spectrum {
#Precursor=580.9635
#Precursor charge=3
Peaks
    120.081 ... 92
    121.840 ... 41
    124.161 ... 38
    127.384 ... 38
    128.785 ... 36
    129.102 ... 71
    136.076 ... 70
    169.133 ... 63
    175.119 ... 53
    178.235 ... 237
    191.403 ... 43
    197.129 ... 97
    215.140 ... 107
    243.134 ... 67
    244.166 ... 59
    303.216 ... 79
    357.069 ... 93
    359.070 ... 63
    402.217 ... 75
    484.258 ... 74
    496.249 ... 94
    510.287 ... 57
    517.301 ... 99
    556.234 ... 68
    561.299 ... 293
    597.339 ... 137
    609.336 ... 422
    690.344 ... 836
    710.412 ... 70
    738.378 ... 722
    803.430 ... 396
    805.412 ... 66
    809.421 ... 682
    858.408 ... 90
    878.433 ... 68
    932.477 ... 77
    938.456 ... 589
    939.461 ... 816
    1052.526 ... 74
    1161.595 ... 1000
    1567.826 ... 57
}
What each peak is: 303.216 = y2 +RK; 561.299 = y4 +EE; 690.344 = y5 +E; 803.430 = y6 +L; 402.217 = y6(2+); 932.477 = y7 +E; 496.249 = b4; 609.336 = b5 +L; 738.378 = b6 +E; 809.421 = b7 +A; 938.456 = b8 +E; 129.102 = y1-H2O; 197.129 = a2; 215.140 = internal LE-CO; 243.134 = internal LE
Match: [Gln->pyro-Glu]-QLRDLEAELEEERK, 99%
Modifications: cyclisation to pyroglutamate on the N-terminus; Calculated mass: 1739.8690 Da; Bond coverage: 8 of 13; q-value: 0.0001; From protein: Myosin heavy chain, non-muscle isoform X1 (LOC113492215, A0A7E5VAS2); Observed mass: 1739.869 Da; Residues whose order the peaks leave open: Q1-D4, R13-K14

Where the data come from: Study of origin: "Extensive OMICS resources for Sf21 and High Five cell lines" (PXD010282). The study covers Spodoptera frugiperda and Trichoplusia ni. Conditions of this sample: strain: High Five; material: cells; extract: tryptic peptides, high pH reversed-phase prefractionated; method: MaxQuant Andromeda peak list, HCD FTMS. The digest was prepared with trypsin. The peak lists were processed by MaxQuant, which moves fragments of known charge to their 1+ m/z.